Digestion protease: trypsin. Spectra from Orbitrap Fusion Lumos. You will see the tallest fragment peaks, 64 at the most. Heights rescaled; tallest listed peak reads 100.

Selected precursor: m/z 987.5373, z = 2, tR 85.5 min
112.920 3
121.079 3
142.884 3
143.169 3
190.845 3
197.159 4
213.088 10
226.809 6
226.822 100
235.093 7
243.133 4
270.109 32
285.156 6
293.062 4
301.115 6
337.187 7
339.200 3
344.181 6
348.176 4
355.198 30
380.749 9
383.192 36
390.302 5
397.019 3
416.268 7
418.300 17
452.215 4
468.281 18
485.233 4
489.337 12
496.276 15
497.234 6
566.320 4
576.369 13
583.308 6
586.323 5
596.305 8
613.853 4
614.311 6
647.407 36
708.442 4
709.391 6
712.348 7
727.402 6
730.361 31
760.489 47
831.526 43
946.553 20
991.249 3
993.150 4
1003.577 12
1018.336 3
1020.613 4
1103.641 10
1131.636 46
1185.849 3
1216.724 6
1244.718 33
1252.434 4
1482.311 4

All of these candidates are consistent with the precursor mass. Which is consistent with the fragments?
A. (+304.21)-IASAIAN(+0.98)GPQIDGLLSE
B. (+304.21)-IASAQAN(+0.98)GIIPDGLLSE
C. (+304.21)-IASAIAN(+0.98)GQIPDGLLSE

Choice C, (+304.21)-IASAIAN(+0.98)GQIPDGLLSE. Matched fragment ions of the b and y series: 10 for A, 9 for B and 13 for C.

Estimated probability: 0.99
What each peak is: 213.088 PD internal, 235.093 y2, 270.109 PDG internal, 301.115 N(+0.98)GQ internal, 348.176 y3, 383.192 IPDG internal, 390.302 a1, 418.300 b1, 489.337 b2, 496.276 PDGLL internal, 576.369 b3, 583.308 PDGLLS internal, 647.407 b4, 712.348 y7-H2O, 730.361 y7, 760.489 b5, 831.526 b6, 946.553 b7, 1003.577 b8, 1103.641 a9, 1131.636 b9, 1216.724 a10, 1244.718 b10